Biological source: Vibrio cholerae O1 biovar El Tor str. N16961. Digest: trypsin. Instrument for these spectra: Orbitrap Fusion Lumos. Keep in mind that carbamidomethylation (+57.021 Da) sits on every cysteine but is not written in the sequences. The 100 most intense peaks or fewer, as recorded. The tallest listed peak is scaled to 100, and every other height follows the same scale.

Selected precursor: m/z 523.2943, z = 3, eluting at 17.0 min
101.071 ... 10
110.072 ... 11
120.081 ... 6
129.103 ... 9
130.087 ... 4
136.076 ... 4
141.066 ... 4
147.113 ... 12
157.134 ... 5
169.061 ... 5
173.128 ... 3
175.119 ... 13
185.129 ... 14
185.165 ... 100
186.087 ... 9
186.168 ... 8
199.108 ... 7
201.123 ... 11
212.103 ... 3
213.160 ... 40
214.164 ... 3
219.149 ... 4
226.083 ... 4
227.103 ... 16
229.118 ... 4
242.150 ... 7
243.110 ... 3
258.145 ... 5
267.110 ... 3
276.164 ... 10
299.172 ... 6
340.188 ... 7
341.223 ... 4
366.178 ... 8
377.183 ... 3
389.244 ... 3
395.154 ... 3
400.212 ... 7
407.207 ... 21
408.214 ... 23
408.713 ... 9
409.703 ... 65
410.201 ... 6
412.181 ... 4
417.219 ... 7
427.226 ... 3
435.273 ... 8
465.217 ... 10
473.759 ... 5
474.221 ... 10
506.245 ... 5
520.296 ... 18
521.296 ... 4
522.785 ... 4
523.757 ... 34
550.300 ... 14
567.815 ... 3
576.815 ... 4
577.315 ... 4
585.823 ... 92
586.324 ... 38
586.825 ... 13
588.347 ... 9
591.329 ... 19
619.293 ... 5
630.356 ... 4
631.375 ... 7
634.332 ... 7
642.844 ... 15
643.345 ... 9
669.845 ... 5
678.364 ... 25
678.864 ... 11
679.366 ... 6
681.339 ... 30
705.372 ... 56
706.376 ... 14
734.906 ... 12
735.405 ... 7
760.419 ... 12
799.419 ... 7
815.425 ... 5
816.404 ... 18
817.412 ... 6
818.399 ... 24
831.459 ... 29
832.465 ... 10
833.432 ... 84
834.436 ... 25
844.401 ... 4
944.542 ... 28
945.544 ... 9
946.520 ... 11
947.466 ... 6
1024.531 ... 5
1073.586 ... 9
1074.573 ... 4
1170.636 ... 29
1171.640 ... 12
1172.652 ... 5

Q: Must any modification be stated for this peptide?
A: None.

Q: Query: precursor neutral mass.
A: 1566.861 Da; that is (m/z − 1.00728) times 3.

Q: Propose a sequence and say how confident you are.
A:
- VLANPELAENKLEK | 99%

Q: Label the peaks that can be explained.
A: a2 = 185.165, y10++ = 585.823, b2 = 213.160, y10++ M+1 = 586.324, y7 = 831.459, y10 = 1170.636, y8 = 944.542, y12++ = 678.364, y11++ = 642.844, y10++ M+2 = 586.825, y10 M+1 = 1171.640, y6 = 760.419, y13++ = 734.906, y1 = 147.113, y12++ M+1 = 678.864, y7 M+1 = 832.465, y8 M+1 = 945.544, y1-H2O = 129.103, y9 = 1073.586, y11++ M+1 = 643.345, a2 M+1 = 186.168, y5 = 631.375, internal PEL = 340.188, y11-NH3++ = 634.332, y13++ M+1 = 735.405, internal LAN = 299.172, y12++ M+2 = 679.366, y12-NH3++ = 669.845, y10 M+2 = 1172.652, y2-H2O = 258.145, y1-NH3 = 130.087, y10-NH3++ = 577.315, internal ANPE = 412.181, y10-H2O++ = 576.815, y3 = 389.244, b2 M+1 = 214.164
Another precursor seems to contribute: VEHMDFIR (2+, m/z 523.76): y1 = 175.119, b2 = 229.118, b3 = 366.178, y3 = 435.273, y4 = 550.300, y5 = 681.339, y6 = 818.399